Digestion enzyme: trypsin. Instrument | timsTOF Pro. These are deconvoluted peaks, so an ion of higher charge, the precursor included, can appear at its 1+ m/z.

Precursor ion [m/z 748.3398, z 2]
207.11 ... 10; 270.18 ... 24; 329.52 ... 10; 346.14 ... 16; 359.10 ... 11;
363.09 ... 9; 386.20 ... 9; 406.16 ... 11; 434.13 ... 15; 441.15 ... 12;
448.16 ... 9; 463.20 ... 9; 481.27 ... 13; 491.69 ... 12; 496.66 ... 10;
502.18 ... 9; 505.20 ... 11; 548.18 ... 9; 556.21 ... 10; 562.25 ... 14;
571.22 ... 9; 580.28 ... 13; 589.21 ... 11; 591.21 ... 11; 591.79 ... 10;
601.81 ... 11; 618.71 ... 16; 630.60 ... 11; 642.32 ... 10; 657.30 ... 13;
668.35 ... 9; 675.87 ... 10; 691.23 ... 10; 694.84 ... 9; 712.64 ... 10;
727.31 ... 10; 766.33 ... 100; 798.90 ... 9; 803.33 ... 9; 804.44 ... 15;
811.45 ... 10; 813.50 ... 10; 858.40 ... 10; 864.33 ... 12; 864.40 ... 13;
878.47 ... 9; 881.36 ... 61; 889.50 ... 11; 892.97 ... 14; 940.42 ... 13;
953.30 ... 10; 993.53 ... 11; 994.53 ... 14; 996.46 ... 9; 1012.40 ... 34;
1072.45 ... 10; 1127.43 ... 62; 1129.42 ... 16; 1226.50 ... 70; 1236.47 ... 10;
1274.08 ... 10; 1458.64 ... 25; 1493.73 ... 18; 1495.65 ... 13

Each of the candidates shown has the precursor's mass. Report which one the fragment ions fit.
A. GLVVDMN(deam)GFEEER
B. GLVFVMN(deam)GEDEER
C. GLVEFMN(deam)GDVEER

The answer is A. How many b and y ions match? 7 for A, 2 for B and 2 for C.

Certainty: almost certain, 99%
Peak identities: 562.25 (y4); 766.33 (y6 +GF); 881.36 (y7 +N(deam)); 1012.40 (y8 +M); 1127.43 (y9 +D); 1226.50 (y10 +V); 270.18 (b3 +GLV); 864.33 (y7-NH3); 406.16 (FEE internal)